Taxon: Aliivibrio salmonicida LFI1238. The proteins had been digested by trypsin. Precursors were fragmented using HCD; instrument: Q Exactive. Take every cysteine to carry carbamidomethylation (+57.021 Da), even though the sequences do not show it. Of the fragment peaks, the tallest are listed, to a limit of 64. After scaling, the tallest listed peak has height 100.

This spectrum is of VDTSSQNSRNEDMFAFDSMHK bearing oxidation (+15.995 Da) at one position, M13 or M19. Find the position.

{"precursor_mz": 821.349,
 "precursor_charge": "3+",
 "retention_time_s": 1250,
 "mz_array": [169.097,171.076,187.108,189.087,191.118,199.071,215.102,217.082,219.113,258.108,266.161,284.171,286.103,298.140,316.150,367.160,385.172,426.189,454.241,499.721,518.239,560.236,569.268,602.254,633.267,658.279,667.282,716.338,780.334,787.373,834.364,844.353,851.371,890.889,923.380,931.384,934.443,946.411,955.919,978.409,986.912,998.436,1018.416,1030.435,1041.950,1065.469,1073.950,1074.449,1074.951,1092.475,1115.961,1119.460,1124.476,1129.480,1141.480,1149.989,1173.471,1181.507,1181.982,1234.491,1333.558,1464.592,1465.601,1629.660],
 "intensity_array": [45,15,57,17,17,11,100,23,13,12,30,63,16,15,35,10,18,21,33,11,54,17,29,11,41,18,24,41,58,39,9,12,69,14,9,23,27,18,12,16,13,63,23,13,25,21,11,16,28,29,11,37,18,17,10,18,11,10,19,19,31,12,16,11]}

Checked against y6 at 780.334, y7 at 851.371 and y8 at 998.436: M19 fits, no fit for M13. M19 carries the modification: VDTSSQNSRNEDMFAFDSM[Oxidation]HK.

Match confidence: 99%
What each peak is: 171.076: int(TS-H2O); 187.108: a2; 189.087: int(TS); 191.118: int(FA-CO); 199.071: int(DT-H2O); 215.102: b2; 217.082: int(DT); 219.113: int(FA); 266.161: y2-H2O; 284.171: y2; 298.140: b3-H2O; 316.150: b3; 385.172: b4-H2O; 426.189: y7^2; 454.241: y4-CH4SO; 499.721: y8^2; 518.239: y4; 569.268: y5-CH4SO; 633.267: y5; 658.279: b12-H2O^2; 667.282: b12^2; 716.338: y6-CH4SO; 780.334: y6; 787.373: y7-CH4SO; 851.371: y7; 934.443: y8-CH4SO; 978.409: y16-NH3^2; 986.912: y16^2; 998.436: y8; 1030.435: y17^2; 1041.950: y18-CH4SO^2; 1073.950: y18^2; 1074.449: y18^2+i; 1074.951: y18^2+2i; 1092.475: y19-CH4SO^2; 1115.961: y19-NH3^2; 1124.476: y19^2; 1129.480: y9; 1149.989: y20-CH4SO^2; 1173.471: y20-NH3^2; 1181.982: y20^2; 1333.558: b12; 1464.592: b13; 1465.601: b13+i